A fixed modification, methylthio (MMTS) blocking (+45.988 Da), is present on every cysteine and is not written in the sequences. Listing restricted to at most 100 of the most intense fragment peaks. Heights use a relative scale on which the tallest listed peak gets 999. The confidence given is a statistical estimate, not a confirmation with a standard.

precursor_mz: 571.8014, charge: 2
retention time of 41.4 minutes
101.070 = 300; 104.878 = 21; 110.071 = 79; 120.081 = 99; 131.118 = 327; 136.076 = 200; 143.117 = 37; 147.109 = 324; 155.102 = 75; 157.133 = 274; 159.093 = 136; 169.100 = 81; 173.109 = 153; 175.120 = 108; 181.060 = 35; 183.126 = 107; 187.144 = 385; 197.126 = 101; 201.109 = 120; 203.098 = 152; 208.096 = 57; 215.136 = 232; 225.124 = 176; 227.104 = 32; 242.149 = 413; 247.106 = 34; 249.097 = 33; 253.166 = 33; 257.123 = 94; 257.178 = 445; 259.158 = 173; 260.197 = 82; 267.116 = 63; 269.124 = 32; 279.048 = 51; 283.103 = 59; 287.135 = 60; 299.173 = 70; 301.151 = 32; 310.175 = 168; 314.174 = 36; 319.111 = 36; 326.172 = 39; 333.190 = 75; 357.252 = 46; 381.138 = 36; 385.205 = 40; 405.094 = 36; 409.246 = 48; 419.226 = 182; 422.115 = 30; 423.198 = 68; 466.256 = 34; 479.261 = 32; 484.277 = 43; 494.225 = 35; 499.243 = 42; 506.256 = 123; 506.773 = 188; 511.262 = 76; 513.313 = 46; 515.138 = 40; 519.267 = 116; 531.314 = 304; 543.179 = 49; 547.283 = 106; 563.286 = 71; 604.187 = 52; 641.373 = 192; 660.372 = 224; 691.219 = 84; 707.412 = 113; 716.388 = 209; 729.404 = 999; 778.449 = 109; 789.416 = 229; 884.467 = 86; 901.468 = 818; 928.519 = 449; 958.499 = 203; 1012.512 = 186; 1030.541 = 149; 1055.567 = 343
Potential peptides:
1. IQGDPLWSAR (near certain)
Chemical formula: C51H79N15O15
Precursor mass error: +0.2 ppm
Matched intensity: 29%
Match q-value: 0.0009
Protein match: Homocysteine S-methyltransferase 1 isoform X1 (HMT-1, A0AAD8DC82)
Protein positions: 23-32
Observed mass: 1141.588 Da
Matched peaks:
ion	m/z
y6+	729.40
y8+	901.47
b2+	242.15
immonium Q	101.07
b2-NH3+	225.12
immonium W	159.09
y9-H2O++	506.26
y4+	519.27
y1+	175.12
y3+	333.19
precursor-NH3++	563.29
b3+	299.17
internal DPL	326.17
b5-NH3+	494.23

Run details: The analysed material came from Acipenser baerii. Protease for the digest: trypsin. What were the spectra measured on? Orbitrap Exploris 480.